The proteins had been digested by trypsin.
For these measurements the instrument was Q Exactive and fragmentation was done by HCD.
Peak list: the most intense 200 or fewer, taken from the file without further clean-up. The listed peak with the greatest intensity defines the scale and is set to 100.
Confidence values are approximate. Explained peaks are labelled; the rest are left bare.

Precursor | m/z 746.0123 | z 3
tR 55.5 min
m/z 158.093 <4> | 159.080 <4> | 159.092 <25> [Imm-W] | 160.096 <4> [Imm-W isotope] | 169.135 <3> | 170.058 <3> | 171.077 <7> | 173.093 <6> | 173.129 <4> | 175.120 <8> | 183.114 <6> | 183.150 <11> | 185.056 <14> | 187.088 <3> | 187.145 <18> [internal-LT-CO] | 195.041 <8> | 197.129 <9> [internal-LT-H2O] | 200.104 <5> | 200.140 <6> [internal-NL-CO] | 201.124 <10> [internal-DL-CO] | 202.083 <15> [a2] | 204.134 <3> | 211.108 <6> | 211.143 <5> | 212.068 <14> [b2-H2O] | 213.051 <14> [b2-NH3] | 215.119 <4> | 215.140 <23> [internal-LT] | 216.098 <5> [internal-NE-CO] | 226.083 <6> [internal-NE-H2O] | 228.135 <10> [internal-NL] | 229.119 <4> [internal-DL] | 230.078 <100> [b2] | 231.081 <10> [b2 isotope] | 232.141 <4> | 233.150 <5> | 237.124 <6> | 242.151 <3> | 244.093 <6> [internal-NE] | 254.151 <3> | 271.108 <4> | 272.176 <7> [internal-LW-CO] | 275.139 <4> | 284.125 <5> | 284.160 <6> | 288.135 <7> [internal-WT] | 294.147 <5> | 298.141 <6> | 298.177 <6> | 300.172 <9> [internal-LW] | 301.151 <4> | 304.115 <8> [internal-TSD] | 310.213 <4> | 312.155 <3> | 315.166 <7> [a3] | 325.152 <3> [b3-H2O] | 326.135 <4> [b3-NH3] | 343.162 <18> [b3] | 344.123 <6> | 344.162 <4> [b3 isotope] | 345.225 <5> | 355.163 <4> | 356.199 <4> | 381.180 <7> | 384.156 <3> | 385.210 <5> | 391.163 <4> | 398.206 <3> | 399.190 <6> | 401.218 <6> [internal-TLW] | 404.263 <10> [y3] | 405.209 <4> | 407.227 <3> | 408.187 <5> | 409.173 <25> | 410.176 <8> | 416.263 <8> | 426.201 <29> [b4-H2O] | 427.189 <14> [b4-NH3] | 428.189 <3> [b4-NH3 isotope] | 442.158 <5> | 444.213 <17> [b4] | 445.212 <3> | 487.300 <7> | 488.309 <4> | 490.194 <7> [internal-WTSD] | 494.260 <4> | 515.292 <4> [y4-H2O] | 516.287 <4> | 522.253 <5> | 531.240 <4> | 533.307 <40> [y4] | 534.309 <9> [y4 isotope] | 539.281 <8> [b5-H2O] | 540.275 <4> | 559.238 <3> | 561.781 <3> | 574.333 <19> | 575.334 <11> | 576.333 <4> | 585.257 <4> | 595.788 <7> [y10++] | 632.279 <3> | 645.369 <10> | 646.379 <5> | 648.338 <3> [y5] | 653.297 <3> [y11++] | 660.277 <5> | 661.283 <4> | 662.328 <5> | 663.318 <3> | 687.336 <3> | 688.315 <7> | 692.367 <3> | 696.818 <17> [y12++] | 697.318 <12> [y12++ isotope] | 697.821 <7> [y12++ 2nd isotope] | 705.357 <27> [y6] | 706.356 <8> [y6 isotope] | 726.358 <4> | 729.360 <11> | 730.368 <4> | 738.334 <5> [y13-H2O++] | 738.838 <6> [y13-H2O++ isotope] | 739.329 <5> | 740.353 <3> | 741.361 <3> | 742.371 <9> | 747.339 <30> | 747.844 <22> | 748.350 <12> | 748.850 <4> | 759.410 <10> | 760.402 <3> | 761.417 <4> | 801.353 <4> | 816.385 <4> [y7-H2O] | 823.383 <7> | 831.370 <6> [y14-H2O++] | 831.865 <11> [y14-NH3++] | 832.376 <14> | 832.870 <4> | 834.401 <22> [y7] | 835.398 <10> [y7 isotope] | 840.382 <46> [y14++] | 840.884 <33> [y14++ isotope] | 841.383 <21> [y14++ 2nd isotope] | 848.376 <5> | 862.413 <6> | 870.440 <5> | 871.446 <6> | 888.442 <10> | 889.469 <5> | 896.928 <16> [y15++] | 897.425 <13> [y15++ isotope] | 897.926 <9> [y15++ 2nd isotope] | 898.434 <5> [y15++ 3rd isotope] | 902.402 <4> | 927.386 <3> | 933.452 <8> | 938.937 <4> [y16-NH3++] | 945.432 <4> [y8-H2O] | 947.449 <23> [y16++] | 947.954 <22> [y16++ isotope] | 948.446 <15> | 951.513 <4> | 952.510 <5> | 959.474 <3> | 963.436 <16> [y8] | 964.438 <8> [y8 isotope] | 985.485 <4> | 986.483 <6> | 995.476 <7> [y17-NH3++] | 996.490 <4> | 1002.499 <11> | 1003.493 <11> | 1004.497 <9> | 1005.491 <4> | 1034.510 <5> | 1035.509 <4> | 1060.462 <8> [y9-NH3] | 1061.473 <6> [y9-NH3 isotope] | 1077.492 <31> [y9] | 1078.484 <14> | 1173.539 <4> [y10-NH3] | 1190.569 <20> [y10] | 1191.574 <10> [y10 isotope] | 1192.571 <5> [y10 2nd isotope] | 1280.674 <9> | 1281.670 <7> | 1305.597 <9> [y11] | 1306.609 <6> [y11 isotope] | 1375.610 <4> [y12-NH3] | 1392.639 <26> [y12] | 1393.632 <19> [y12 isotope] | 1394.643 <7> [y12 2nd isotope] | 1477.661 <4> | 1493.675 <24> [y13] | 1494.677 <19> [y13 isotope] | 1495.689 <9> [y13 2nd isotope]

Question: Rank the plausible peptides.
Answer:
1) DNLTLWTSDLNEEGDERTK 0.90

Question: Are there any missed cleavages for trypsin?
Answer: Missed after R17; count 1.

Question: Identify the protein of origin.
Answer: 14-3-3-like protein GF14 epsilon (GRF10, P48347, Arabidopsis thaliana), residues 227 to 245; it is shared, with other genes numbering 2.

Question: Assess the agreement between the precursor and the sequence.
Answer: Calc. m/z 746.0170, error -6.3 ppm.

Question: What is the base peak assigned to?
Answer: It is b2 at m/z 230.078: the first 2 residues (DN), charge 1+.